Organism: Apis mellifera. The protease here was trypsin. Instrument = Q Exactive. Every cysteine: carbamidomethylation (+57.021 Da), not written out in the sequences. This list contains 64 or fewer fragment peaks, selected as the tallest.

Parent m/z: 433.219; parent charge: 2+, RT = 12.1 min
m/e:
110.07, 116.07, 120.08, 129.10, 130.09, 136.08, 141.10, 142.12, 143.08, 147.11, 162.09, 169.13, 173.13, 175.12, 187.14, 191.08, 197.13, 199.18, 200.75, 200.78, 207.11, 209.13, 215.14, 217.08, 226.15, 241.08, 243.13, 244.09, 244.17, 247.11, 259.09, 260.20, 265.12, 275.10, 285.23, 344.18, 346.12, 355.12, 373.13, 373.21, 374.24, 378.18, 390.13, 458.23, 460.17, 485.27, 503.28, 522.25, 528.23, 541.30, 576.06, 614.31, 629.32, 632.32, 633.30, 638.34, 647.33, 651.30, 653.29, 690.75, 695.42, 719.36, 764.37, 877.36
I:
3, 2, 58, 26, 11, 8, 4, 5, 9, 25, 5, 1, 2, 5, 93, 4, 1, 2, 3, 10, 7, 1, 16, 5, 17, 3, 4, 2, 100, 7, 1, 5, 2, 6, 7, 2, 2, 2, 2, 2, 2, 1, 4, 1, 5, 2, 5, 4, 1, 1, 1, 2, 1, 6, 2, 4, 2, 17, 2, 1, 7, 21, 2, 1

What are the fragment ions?
147.11 [y1 +K], 244.17 [y2 +P], 522.25 [y4 +YD], 651.30 [y5 +E], 215.14 [b2 +TL], 344.18 [b3 +E], 129.10 [y1-H2O], 130.09 [y1-NH3], 226.15 [y2-H2O], 197.13 [b2-H2O], 187.14 [a2], 243.13 [int(LE)], 136.08 [imm Y]

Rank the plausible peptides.
TLEYDPK
Probability: 99%
Probably mixed in: FSEENIK, charge 2, m/z 433.72; its peaks: 260.20 [y2], 374.24 [y3], 503.28 [y4], 632.32 [y5], 719.36 [y6]